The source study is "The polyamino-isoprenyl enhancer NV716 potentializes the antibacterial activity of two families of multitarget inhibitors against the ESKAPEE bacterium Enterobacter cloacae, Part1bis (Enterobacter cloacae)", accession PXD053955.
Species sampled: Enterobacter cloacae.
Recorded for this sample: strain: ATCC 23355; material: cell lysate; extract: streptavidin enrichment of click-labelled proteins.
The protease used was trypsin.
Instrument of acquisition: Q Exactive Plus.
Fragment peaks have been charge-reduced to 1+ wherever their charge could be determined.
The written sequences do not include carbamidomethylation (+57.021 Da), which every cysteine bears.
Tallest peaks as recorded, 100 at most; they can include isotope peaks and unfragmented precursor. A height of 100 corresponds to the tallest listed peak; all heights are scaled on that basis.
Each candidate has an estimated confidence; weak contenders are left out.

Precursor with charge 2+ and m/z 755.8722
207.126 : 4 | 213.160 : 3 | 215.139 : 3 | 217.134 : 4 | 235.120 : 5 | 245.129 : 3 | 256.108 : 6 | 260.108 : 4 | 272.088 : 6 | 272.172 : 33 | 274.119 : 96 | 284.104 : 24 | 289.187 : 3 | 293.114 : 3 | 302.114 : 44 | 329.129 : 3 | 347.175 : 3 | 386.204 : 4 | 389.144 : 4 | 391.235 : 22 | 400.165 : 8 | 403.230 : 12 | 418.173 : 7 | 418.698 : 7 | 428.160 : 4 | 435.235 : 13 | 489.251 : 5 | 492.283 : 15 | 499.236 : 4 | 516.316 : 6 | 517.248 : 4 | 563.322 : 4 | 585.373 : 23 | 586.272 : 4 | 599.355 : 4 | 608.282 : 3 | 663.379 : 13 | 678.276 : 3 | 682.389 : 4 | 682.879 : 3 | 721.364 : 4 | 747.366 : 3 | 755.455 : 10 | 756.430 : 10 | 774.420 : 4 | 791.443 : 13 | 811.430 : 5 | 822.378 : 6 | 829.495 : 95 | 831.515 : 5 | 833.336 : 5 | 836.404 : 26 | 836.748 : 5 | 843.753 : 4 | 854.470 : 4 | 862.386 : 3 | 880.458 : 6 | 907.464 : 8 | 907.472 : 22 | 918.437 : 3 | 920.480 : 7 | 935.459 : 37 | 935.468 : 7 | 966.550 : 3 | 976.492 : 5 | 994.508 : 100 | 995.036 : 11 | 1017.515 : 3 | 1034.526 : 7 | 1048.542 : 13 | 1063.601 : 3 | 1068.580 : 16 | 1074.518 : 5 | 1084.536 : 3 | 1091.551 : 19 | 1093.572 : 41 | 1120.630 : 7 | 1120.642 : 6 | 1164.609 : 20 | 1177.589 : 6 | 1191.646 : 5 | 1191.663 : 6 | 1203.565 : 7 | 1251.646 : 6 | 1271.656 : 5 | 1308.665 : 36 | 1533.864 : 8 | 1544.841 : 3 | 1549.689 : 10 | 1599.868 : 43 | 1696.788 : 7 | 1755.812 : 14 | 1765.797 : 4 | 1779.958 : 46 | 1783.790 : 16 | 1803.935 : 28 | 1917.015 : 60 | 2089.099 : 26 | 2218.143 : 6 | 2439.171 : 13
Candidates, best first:
- AMGSAVSACLATPFK - 99%
Modifications: only the fixed ones; Molecular formula: C65H107N17O20S2; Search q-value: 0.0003; Precursor neutral mass: 1509.730 Da
Marked peaks:
- y9, 994.508
- y10, 1093.572
- y13, 1308.665
- y3, 391.235
- y8, 907.472
- y11, 1164.609
- y4, 492.283
- b5-H2O, 400.165
- b5, 418.173
- y12, 1251.646
- y9-H2O, 976.492
- a6, 489.251
- y5, 563.322
- b7-H2O, 586.272
- b3, 260.108
- b6-H2O, 499.236
- b6, 517.248
- b4-H2O, 329.129
- precursor-NH3^2, 747.366